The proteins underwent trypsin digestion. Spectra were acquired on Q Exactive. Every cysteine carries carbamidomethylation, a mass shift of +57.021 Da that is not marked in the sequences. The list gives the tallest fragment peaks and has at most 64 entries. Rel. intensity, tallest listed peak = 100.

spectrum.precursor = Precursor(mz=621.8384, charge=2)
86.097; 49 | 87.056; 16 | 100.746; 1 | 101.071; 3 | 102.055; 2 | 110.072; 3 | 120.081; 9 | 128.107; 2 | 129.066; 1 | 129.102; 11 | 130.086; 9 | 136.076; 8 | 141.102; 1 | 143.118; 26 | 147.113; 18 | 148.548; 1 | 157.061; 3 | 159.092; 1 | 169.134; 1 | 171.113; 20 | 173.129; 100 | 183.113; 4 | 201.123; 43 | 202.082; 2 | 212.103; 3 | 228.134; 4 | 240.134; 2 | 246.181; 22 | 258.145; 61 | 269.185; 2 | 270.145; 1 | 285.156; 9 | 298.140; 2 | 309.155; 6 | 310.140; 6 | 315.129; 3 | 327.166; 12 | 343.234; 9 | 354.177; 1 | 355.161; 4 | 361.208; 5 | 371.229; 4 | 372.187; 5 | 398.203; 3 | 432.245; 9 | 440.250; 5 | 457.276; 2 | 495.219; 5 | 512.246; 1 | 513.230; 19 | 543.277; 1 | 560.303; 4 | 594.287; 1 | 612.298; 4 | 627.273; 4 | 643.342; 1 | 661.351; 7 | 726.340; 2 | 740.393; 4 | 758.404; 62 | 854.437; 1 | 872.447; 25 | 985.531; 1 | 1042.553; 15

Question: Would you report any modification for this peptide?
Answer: Negative.

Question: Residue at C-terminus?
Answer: K, that is, lysine.

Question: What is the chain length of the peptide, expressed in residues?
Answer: 12 amino acid residues.

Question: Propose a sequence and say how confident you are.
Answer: SLGLNPTQADVK (99%)

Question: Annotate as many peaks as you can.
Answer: a2 173.129 | y7 758.404 | b3 258.145 | L/I immonium 86.097 | b2 201.123 | internal LG-CO 143.118 | y8 872.447 | y2 246.181 | internal LG 171.113 | internal PTQAD 513.230 | y1 147.113 | N immonium 87.056 | y10 1042.553 | internal PTQ 327.166 | y1-H2O 129.102 | a4 343.234 | y4 432.245 | internal GLN 285.156 | y1-NH3 130.086 | y6 661.351 | internal PTQ-H2O 309.155 | y3 361.208 | y7-H2O 740.393 | internal PTQADV 612.298 | internal LN 228.134 | y5 560.303 | b2-H2O 183.113 | b4 371.229 | internal NP 212.103 | internal PTQA 398.203 | Q immonium 101.071 | internal QAD 315.129 | b3-H2O 240.134 | y8-H2O 854.437 | y5-NH3 543.277 | y6-H2O 643.342 | y9 985.531

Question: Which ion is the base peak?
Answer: Peak at m/z 173.129, assigned a2: the first 2 residues (SL), charge 1+, minus CO.

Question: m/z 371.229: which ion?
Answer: The peak at m/z 371.229 is the ion b4, which here means the first 4 residues (SLGL), charge 1+.

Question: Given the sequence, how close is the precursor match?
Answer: Referenced to the computed m/z of 621.8381, the error is +0.5 ppm.